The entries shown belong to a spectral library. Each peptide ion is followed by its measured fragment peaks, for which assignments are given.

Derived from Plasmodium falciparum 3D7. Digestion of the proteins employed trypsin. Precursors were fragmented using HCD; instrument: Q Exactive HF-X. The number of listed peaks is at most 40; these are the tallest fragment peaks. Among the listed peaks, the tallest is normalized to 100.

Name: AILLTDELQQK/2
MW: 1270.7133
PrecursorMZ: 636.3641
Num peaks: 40
88.040 5 immonium D
129.103 55 y1-H2O
136.076 41
157.134 92 a2
172.109 44
185.129 100 b2
185.166 67
213.161 36
227.177 15 int IL
258.146 10 y2-NH3
275.172 11 y2
294.182 10
298.214 50 b3
302.137 4
346.126 4 int TDE
385.220 10 y3-H2O
386.206 9 y3-NH3
403.233 11 y3
459.209 7 int LTDE
516.317 11 y4
521.347 5
529.296 4
535.302 6 y9-H2O²⁺
549.257 6
554.288 4
645.359 12 y5
650.385 5
695.386 8
700.363 4
712.321 5
721.420 6
760.386 18 y6
822.478 11
861.434 56 y7
893.513 6
956.506 5 y8-H2O
964.548 4
974.518 38 y8
1079.578 7
1087.603 23 y9
Conf.: almost certain, 99%

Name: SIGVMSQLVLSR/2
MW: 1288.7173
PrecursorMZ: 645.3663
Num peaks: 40
89.060 9
97.065 6
120.082 46
129.103 94
131.071 88
136.076 79
159.092 41
173.129 100 a2
201.124 38 b2
205.108 26
215.531 23
247.107 20
258.145 43 b3
294.183 21
306.145 10
329.219 16 a4
353.182 11
357.215 8 b4
375.237 11 y3
393.248 9
474.305 12 y4
521.345 5
574.234 6
587.391 9 y5
622.395 7
642.396 21
693.436 6
703.352 7 b7
706.347 8
715.444 10 y6
738.367 6
746.277 6
757.418 6
802.482 37 y7
865.402 9
866.417 13
923.477 10
933.520 48 y8
965.486 6
1089.614 59 y10
Conf.: almost certain, 99%